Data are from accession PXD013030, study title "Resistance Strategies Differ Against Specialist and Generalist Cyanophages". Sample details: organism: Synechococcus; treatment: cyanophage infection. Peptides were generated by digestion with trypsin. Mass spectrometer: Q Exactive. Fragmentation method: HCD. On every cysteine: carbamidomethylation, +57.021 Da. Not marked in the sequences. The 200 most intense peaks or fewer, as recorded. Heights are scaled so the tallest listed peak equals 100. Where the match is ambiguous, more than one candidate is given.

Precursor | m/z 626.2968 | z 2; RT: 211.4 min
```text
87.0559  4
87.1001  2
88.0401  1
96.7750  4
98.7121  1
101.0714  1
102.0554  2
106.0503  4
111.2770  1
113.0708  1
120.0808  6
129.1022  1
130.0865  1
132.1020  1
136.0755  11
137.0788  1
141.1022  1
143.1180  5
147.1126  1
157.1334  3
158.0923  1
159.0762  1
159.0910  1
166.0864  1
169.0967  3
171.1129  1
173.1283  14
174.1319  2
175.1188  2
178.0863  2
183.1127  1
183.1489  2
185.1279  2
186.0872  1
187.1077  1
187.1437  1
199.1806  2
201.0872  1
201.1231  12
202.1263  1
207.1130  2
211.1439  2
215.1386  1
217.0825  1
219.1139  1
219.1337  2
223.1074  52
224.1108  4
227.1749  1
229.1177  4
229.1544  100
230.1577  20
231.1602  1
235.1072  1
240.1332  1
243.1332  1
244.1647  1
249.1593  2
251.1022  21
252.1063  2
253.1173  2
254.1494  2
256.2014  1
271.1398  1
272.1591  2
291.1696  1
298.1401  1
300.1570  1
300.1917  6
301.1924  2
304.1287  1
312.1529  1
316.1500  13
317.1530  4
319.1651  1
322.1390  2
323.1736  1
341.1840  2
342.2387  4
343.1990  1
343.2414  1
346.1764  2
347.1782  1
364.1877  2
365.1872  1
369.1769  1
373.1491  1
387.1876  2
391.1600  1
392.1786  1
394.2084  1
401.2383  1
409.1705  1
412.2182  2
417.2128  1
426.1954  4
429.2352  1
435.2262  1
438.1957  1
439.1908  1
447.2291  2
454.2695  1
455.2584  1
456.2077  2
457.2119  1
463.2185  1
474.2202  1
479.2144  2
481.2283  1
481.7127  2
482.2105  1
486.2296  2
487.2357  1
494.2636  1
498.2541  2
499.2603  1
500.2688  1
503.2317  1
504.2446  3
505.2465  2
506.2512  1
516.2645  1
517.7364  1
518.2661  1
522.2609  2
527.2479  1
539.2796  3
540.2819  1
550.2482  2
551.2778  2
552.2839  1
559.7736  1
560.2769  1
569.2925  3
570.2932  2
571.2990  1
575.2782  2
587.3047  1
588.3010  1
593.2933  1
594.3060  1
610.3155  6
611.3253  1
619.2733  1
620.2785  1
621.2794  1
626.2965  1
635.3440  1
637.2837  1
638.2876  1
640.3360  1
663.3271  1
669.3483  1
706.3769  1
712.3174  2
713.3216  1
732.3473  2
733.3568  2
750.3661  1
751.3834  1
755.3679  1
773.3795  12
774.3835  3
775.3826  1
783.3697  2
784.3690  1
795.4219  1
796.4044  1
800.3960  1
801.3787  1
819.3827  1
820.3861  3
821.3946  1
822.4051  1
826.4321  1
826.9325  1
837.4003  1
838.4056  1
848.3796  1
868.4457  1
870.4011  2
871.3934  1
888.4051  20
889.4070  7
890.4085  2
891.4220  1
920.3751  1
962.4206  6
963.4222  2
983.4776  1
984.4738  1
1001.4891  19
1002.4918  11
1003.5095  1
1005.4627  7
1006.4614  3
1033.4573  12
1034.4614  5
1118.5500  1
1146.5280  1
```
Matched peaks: none
First choice: none found